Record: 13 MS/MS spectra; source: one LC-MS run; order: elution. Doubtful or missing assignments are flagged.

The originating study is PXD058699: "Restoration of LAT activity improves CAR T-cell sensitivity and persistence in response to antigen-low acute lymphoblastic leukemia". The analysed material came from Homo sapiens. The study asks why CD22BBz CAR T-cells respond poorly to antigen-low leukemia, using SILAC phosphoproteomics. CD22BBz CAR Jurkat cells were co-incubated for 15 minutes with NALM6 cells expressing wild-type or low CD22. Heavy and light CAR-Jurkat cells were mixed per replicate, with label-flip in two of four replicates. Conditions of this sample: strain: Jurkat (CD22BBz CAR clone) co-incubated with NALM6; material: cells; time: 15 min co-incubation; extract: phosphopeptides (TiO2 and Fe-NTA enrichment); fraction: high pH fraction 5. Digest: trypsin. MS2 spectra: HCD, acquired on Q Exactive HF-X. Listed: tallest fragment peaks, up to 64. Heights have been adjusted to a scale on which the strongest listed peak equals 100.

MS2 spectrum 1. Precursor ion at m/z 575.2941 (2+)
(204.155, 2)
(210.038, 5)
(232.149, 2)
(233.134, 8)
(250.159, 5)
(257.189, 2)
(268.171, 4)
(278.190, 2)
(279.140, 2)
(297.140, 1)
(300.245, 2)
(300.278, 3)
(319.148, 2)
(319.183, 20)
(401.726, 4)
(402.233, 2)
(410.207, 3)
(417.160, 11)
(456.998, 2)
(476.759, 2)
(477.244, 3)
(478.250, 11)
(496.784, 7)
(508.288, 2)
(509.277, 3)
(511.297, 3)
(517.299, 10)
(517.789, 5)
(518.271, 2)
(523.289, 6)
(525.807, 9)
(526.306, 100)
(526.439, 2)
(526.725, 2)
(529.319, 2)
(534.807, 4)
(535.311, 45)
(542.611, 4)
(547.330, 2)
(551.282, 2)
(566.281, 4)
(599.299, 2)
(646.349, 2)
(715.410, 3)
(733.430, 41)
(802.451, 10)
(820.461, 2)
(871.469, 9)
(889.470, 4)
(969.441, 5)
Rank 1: SR(+6)S(ph)PLLNDR(+6)
Match probability: 99%
Modified residues: a heavy SILAC label on R2, phosphorylation on S3 and a heavy SILAC label on R9 | Error: -0.5 ppm | Share of listed intensity explained: 60%
Peak annotations:
m/z 410.21: y3
m/z 523.29: y4
m/z 733.43: y6
m/z 250.16: b2
m/z 417.16: b3
m/z 969.44: b8
m/z 279.14: y2-NH3
m/z 715.41: y6-H2O
m/z 802.45: y7-H3PO4
m/z 401.73: y7-H3PO4++
m/z 232.15: b2-H2O
m/z 233.13: b2-NH3
m/z 319.18: b3-H3PO4
m/z 529.32: b5-H3PO4
m/z 871.47: b8-H3PO4
m/z 526.31: parent-H3PO4++
m/z 566.28: parent-H2O++

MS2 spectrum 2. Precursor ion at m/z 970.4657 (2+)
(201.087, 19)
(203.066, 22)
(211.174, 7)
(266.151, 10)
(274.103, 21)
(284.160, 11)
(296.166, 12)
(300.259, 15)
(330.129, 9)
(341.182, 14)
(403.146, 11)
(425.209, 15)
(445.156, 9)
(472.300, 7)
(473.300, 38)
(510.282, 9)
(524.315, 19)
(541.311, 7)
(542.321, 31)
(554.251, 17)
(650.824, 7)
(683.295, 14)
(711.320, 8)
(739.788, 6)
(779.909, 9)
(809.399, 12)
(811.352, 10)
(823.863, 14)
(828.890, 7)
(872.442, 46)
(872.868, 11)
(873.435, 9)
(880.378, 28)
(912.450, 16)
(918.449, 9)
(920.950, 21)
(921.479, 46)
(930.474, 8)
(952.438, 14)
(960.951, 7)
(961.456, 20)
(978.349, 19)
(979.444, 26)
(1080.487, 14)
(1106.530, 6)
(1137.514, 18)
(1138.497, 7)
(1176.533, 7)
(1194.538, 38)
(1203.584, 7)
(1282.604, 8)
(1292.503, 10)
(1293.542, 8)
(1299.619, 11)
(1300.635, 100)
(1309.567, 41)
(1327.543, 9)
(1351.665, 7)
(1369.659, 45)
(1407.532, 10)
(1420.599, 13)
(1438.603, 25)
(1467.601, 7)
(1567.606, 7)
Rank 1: SPVGK(+4)S(ph)PPSTGSTYGSSQK(+4)
Match probability: 90%
Modified residues: a SILAC label on K5, phosphorylation on S6 and a SILAC label on K19 | Error: -0.4 ppm | Share of listed intensity explained: 35% | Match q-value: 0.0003
Peak annotations:
m/z 510.28: y5
m/z 918.45: y9
m/z 1106.53: y11
m/z 1203.58: y12
m/z 1300.64: y13
m/z 650.82: y13++
m/z 828.89: y16++
m/z 284.16: b3
m/z 341.18: b4
m/z 473.30: b5
m/z 1369.66: y14-H3PO4
m/z 779.91: y16-H3PO4++
m/z 266.15: b3-H2O
m/z 542.32: b6-H3PO4
m/z 921.48: parent-H3PO4++
m/z 961.46: parent-H2O++

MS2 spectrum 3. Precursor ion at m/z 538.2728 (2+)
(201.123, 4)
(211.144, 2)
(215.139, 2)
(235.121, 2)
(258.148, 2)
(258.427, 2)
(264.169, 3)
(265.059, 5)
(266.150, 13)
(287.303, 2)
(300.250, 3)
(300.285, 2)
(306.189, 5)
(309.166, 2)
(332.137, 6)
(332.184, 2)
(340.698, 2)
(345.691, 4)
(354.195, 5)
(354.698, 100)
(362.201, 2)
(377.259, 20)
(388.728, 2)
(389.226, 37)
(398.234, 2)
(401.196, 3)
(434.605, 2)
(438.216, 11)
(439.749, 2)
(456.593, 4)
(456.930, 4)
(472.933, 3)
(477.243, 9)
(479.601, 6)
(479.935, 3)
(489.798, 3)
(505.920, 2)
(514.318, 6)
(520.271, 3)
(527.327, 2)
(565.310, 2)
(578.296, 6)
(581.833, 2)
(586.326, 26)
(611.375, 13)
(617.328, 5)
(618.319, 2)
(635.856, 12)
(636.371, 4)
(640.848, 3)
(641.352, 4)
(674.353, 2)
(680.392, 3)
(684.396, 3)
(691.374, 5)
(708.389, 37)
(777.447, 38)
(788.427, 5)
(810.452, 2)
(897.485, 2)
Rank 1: SLPS(ph)PHPVR(+6)
Match probability: 99%
Modified residues: phosphorylation on S4 and a heavy SILAC label on R9 | Error: -0.8 ppm | Share of listed intensity explained: 30% | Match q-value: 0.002
Peak annotations:
m/z 377.26: y3
m/z 514.32: y4
m/z 611.38: y5
m/z 306.19: y5++
m/z 438.22: y7++
m/z 201.12: b2
m/z 680.39: y6-H3PO4
m/z 340.70: y6-H3PO4++
m/z 777.45: y7-H3PO4
m/z 389.23: y7-H3PO4++

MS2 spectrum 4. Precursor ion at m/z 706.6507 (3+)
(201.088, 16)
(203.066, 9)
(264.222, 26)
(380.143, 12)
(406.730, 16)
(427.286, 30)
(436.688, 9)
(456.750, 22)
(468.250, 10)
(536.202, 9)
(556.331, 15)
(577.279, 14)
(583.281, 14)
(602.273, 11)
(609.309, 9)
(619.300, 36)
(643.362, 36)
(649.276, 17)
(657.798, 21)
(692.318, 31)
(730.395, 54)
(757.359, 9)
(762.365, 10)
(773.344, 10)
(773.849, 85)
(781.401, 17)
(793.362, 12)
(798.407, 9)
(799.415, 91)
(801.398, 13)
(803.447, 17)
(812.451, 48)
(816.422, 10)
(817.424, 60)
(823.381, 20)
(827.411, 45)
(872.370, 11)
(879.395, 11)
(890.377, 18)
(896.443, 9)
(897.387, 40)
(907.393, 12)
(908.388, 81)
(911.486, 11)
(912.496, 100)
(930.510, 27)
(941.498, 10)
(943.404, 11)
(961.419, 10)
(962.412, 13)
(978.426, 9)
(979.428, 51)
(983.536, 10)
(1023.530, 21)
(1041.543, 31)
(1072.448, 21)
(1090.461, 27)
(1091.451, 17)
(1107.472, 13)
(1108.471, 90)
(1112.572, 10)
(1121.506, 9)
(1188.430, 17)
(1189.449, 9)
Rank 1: K(+4)DNQESSDAELS(ph)SSEYIK(+4)
Match probability: 95%
Modified residues: a SILAC label on K1, phosphorylation on S12 and a SILAC label on K18 | Error: +0.6 ppm | Share of listed intensity explained: 55% | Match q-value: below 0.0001
Peak annotations:
m/z 264.22: y2
m/z 427.29: y3
m/z 556.33: y4
m/z 643.36: y5
m/z 730.40: y6
m/z 897.39: y7
m/z 619.30: b5
m/z 793.36: b7
m/z 908.39: b8
m/z 979.43: b9
m/z 1108.47: b10
m/z 799.42: y7-H3PO4
m/z 912.50: y8-H3PO4
m/z 456.75: y8-H3PO4++
m/z 1041.54: y9-H3PO4
m/z 1121.51: y9-H2O
m/z 1112.57: y10-H3PO4
m/z 602.27: b5-NH3
m/z 890.38: b8-H2O
m/z 961.42: b9-H2O
m/z 962.41: b9-NH3
m/z 1090.46: b10-H2O
m/z 1091.45: b10-NH3
m/z 201.09: int. AE
m/z 203.07: int. SD
m/z 380.14: int. SEY

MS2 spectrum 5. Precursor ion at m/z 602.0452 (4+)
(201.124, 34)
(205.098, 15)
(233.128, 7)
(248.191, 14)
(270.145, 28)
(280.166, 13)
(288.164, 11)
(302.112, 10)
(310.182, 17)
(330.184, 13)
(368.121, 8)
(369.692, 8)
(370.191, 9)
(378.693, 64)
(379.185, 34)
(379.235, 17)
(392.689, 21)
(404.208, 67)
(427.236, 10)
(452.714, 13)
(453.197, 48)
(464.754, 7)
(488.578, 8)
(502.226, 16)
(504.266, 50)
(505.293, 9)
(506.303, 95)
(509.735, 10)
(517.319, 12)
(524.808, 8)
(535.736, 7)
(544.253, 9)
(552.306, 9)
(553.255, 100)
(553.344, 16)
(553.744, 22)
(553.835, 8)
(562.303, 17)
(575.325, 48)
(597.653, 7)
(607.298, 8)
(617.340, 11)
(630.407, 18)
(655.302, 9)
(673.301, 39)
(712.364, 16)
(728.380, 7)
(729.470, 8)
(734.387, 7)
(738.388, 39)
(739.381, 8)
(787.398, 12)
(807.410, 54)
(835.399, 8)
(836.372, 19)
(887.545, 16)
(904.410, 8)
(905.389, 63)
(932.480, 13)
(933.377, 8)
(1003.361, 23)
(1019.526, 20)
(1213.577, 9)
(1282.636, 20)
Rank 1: ATGNDLR(+6)PPPPS(ph)PSSDLTHPMK(+4)
Match probability: 75%
Peak annotations:
m/z 379.24: y3
m/z 617.34: y5
m/z 932.48: y8
m/z 1019.53: y9
m/z 734.39: b7
m/z 464.75: b9++
m/z 1282.64: y12-H3PO4
m/z 787.40: y15-H3PO4++
m/z 504.27: b10-H2O++

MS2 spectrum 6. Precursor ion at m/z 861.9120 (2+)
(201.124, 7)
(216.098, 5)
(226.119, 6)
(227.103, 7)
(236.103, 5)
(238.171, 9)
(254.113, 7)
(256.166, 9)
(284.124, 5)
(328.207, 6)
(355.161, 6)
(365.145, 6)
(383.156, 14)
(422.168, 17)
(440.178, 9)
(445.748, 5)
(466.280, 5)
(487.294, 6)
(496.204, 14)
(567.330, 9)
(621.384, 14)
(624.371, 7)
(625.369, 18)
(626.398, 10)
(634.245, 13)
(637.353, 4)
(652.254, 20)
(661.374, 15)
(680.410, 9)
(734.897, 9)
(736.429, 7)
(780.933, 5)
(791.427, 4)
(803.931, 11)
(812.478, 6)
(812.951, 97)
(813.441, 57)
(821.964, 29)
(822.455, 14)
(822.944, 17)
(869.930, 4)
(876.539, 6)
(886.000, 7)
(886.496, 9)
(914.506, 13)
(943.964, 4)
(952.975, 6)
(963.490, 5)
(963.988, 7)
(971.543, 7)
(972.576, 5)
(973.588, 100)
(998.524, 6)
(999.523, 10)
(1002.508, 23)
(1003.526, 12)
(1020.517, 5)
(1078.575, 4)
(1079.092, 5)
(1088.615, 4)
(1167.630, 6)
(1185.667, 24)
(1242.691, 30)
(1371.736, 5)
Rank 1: SS(ph)PEGPDPPVLTEVSK(+4)
Match probability: 55%
Alternatives: S(ph)SPEGPDPPVLTEVSK(+4) (confidence 45%)
Peak annotations for the first candidate:
m/z 238.17: y2
m/z 466.28: y4
m/z 567.33: y5
m/z 680.41: y6
m/z 876.54: y8
m/z 973.59: y9
m/z 487.29: y9++
m/z 1088.62: y10
m/z 1185.67: y11
m/z 1242.69: y12
m/z 1371.74: y13
m/z 734.90: y14++
m/z 254.11: b3-H3PO4
m/z 383.16: b4-H3PO4
m/z 440.18: b5-H3PO4
m/z 652.25: b7-H3PO4
m/z 284.12: int. PEG
m/z 496.20: int. PEGPD
m/z 637.35: int. PPVLTE

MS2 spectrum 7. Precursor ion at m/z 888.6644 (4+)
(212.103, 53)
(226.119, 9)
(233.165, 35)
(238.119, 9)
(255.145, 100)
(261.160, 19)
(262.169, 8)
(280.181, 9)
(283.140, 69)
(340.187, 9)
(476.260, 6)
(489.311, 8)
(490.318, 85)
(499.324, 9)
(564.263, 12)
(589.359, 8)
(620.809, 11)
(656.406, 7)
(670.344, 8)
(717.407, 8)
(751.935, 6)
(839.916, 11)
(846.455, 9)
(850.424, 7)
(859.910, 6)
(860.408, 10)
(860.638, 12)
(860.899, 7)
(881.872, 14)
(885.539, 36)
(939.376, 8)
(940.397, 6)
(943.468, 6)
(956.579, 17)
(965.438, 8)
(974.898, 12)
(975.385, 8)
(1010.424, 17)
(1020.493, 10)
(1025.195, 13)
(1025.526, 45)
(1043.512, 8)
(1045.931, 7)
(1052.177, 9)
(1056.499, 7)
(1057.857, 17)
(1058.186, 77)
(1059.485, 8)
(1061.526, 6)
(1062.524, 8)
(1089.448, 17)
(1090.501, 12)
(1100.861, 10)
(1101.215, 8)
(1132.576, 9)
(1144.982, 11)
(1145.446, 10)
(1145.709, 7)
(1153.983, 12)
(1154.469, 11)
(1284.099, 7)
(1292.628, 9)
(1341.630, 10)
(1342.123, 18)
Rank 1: GPGAPGLAHLQES(ph)QAGS(ph)DTDVEEGK(+4)APQAVPLEK(+4)
Match probability: 25%
Alternatives: GPGAPGLAHLQESQAGS(ph)DT(ph)DVEEGK(+4)APQAVPLEK(+4) (confidence 25%); GPGAPGLAHLQES(ph)QAGSDT(ph)DVEEGK(+4)APQAVPLEK(+4) (confidence 10%)
Peak annotations for the first candidate:
m/z 280.18: y2
m/z 490.32: y4
m/z 885.54: y8
m/z 956.58: y9
m/z 1145.71: y11
m/z 751.94: y14++
m/z 1090.50: y30+++
m/z 212.10: b3
m/z 283.14: b4
m/z 262.17: y2-H2O
m/z 1020.49: y19-H2O++
m/z 1056.50: y20-NH3++
m/z 255.15: a4
m/z 226.12: int. PGA
m/z 340.19: int. PLE
m/z 476.26: int. PGLAH

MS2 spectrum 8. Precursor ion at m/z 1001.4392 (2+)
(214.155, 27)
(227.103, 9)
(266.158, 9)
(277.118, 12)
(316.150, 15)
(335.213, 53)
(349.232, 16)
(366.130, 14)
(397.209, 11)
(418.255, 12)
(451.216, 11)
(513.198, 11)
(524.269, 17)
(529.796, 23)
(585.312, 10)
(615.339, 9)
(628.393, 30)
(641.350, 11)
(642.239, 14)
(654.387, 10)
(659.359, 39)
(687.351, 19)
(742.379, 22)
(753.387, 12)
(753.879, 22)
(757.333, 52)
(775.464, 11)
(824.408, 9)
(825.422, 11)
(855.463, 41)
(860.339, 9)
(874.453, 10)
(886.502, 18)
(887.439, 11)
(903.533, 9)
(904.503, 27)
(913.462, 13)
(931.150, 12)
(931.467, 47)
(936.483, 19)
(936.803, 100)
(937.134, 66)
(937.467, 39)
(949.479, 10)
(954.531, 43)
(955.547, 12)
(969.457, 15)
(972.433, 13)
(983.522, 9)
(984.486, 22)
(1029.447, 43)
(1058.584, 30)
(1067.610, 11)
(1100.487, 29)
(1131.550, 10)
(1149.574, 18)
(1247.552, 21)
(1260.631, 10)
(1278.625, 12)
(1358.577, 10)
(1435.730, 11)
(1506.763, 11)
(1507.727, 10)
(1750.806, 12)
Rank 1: ISDYFEFAGGSAPGTS(ph)PGR(+6)
Match probability: 85%
Alternatives: ISDYFEFAGGSAPGT(ph)SPGR(+6) (confidence 5%)
Modified residues: phosphorylation on S16 and a heavy SILAC label on R19 | Error: +1.3 ppm | Share of listed intensity explained: 30%
Peak annotations for the first candidate:
m/z 335.21: y3
m/z 757.33: y7
m/z 972.43: y10
m/z 1029.45: y11
m/z 1100.49: y12
m/z 1247.55: y13
m/z 316.15: b3
m/z 659.36: y7-H3PO4
m/z 874.45: y10-H3PO4
m/z 931.47: y11-H3PO4
m/z 1149.57: y13-H3PO4
m/z 1278.63: y14-H3PO4
m/z 1358.58: y14-H2O
m/z 366.13: int. SDY
m/z 513.20: int. SDYF

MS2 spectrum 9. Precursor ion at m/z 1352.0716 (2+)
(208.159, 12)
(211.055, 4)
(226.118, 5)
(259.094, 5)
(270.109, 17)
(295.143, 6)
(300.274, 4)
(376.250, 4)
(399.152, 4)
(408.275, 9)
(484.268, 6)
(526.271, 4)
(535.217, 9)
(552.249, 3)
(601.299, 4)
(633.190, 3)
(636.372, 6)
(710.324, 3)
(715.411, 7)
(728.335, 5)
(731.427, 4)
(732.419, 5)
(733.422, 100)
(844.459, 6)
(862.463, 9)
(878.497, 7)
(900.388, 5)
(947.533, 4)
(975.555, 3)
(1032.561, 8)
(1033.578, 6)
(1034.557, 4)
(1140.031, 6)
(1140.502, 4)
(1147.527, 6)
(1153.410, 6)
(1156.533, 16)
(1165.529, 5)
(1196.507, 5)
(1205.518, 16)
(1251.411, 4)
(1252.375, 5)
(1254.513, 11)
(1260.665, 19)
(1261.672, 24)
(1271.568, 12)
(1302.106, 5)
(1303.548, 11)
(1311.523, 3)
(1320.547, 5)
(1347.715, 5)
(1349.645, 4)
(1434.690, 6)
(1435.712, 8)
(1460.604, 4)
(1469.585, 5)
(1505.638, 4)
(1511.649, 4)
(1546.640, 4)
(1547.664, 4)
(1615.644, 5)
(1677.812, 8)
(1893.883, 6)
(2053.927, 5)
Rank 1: EES(ph)PQC(cam)SENQSSPMGLEPPMSLGK(+4)
Match probability: 80%
Peak annotations:
m/z 208.16: y2
m/z 408.28: y4
m/z 636.37: y6
m/z 733.42: y7
m/z 862.46: y8
m/z 975.56: y9
m/z 1032.56: y10
m/z 1260.67: y12
m/z 1347.72: y13
m/z 259.09: b2
m/z 715.41: y7-H2O
m/z 844.46: y8-H2O
m/z 633.19: b5-H2O
m/z 1251.41: b10-H2O
m/z 1252.38: b10-NH3
m/z 526.27: int. PPMSL
m/z 1261.67: y12 iso1

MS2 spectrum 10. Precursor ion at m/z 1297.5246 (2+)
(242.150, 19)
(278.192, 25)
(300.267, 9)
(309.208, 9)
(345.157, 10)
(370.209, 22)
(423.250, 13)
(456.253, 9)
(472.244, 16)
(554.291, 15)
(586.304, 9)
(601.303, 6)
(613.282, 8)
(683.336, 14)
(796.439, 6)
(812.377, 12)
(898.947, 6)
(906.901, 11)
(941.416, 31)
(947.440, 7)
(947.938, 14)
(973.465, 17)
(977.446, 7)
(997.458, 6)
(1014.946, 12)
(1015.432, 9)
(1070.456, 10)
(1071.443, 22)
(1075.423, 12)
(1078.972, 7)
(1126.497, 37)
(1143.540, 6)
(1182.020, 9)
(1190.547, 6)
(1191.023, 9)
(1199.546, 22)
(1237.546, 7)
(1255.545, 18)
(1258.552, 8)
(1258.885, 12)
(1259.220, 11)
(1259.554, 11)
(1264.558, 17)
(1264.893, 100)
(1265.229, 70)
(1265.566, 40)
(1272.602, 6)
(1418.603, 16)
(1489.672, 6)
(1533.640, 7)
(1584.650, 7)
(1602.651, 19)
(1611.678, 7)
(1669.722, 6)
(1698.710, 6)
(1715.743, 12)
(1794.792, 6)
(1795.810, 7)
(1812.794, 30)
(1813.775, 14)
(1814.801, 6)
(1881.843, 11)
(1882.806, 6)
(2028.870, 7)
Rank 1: LQQFS(ph)PLS(ph)DYEGQEEEMNGTK(+4)
Match probability: 99%
Modified residues: phosphorylation on S5, phosphorylation on S8 and a SILAC label on K21 | Error: +2.9 ppm | Share of listed intensity explained: 33% | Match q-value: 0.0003
Peak annotations:
m/z 309.21: y3
m/z 423.25: y4
m/z 554.29: y5
m/z 683.34: y6
m/z 812.38: y7
m/z 941.42: y8
m/z 1126.50: y10
m/z 1255.55: y11
m/z 1418.60: y12
m/z 1533.64: y13
m/z 242.15: b2
m/z 370.21: b3
m/z 1237.55: y11-H2O
m/z 1602.65: y14-H3PO4
m/z 1715.74: y15-H3PO4
m/z 1812.79: y16-H3PO4
m/z 906.90: y16-H3PO4++
m/z 586.30: b5-H3PO4
m/z 796.44: b7-H3PO4

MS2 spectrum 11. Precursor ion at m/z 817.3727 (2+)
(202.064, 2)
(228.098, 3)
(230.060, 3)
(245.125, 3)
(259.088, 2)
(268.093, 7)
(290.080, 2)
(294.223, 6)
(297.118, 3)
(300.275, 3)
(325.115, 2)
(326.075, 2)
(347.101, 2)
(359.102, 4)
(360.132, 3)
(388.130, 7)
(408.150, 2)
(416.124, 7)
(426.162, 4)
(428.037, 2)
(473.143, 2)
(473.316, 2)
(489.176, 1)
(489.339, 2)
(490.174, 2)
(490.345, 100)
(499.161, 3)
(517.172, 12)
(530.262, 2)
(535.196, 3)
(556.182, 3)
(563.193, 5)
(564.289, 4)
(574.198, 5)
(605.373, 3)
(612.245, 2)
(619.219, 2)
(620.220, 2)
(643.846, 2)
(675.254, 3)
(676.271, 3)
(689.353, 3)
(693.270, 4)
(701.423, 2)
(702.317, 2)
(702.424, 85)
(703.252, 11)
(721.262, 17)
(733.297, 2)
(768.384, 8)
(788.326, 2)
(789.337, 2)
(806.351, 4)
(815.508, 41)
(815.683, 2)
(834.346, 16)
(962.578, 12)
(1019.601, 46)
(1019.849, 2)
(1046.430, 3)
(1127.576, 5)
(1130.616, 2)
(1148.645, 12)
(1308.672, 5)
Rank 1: TGS(ph)C(cam)EGFLPDPVLR(+6)
Match probability: 75%
Alternatives: T(ph)GSC(cam)EGFLPDPVLR(+6) (confidence 25%)
Peak annotations for the first candidate:
m/z 294.22: y2
m/z 490.35: y4
m/z 605.37: y5
m/z 702.42: y6
m/z 815.51: y7
m/z 962.58: y8
m/z 1019.60: y9
m/z 1148.65: y10
m/z 1308.67: y11
m/z 326.08: b3
m/z 473.32: y4-NH3
m/z 689.35: y12-H3PO4++
m/z 228.10: b3-H3PO4
m/z 388.13: b4-H3PO4
m/z 517.17: b5-H3PO4
m/z 574.20: b6-H3PO4
m/z 721.26: b7-H3PO4
m/z 834.35: b8-H3PO4
m/z 1046.43: b10-H3PO4
m/z 768.38: parent-H3PO4++
m/z 290.08: int. C(cam)E
m/z 347.10: int. C(cam)EG

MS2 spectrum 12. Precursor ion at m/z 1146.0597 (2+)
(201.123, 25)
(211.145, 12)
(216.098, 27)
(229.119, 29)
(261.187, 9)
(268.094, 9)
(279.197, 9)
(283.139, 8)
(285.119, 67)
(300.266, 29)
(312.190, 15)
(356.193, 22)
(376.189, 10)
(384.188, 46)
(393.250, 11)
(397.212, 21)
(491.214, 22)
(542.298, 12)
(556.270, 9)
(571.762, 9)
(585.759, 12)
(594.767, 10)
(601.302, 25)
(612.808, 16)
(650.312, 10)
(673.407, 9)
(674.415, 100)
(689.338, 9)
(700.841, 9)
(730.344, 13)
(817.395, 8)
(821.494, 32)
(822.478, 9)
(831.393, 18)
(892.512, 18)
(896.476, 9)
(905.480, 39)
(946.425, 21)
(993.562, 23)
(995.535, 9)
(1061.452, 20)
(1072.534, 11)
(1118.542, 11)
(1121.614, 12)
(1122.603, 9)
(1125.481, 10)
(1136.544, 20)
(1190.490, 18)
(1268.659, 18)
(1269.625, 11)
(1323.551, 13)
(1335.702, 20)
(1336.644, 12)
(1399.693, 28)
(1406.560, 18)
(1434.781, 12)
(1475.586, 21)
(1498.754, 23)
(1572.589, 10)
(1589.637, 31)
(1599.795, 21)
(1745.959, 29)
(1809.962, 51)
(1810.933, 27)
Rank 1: SQS(ph)VPLTVMM(ox)QTAFPNALQK(+4)
Match probability: 85%
Alternatives: S(ph)QSVPLTVMM(ox)QTAFPNALQK(+4) (confidence 15%)
Modified residues: phosphorylation on S3, oxidation on M10 and a SILAC label on K20 | Error: +0.3 ppm | Share of listed intensity explained: 54% | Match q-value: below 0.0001
Peak annotations for the first candidate:
m/z 279.20: y2
m/z 674.42: y6
m/z 821.49: y7
m/z 892.51: y8
m/z 993.56: y9
m/z 1121.61: y10
m/z 1268.66: y11
m/z 1399.69: y12
m/z 1498.75: y13
m/z 1599.80: y14
m/z 1809.96: y16
m/z 905.48: y16++
m/z 216.10: b2
m/z 261.19: y2-H2O
m/z 1335.70: y12-CH4SO
m/z 1745.96: y16-CH4SO
m/z 896.48: y16-H2O++
m/z 285.12: b3-H3PO4
m/z 384.19: b4-H3PO4
m/z 1072.53: b10-H3PO4
m/z 201.12: int. TV
m/z 211.15: int. PL
m/z 283.14: int. PNA
m/z 312.19: int. PLT
m/z 542.30: int. PLTVM
m/z 689.34: int. PLTVMM(ox)

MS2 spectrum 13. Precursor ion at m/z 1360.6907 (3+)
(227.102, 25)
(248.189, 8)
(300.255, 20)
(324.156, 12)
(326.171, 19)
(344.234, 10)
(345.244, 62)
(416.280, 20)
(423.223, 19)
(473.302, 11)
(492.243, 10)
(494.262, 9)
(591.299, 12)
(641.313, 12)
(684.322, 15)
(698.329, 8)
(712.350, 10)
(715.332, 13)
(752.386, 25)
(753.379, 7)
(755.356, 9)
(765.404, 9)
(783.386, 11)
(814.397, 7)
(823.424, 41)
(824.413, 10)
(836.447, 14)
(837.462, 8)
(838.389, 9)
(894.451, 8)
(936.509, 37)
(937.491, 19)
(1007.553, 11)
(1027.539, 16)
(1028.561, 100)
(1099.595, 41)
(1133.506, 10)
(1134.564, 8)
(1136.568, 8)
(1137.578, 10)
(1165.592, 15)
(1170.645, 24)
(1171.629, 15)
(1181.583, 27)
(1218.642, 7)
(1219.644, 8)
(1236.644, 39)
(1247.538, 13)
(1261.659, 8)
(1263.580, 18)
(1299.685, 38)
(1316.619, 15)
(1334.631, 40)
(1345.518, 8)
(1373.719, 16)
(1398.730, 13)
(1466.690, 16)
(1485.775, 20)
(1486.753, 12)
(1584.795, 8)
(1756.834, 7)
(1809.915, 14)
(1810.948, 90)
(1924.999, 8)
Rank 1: VSIVAS(ph)PEASLEAPPEVSLEALPEVSVEAAPEGSLEAPPK(+4)
Match probability: 80%
Alternatives: VS(ph)IVASPEASLEAPPEVSLEALPEVSVEAAPEGSLEAPPK(+4) (confidence 5%)
Peak annotations for the first candidate:
m/z 248.19: y2
m/z 345.24: y3
m/z 416.28: y4
m/z 1028.56: y10
m/z 1099.60: y11
m/z 1170.65: y12
m/z 1299.69: y13
m/z 1398.73: y14
m/z 1485.78: y15
m/z 1810.95: y18
m/z 1373.72: y27++
m/z 1134.56: b11
m/z 1263.58: b12
m/z 1334.63: b13
m/z 1756.83: b17
m/z 765.40: b8-H3PO4
m/z 836.45: b9-H3PO4
m/z 1165.59: b12-H3PO4
m/z 1236.64: b13-H3PO4
m/z 1316.62: b13-H2O
m/z 227.10: int. PE
m/z 324.16: int. PPE
m/z 326.17: int. PEV
m/z 423.22: int. PPEV
m/z 641.31: int. PEVSVE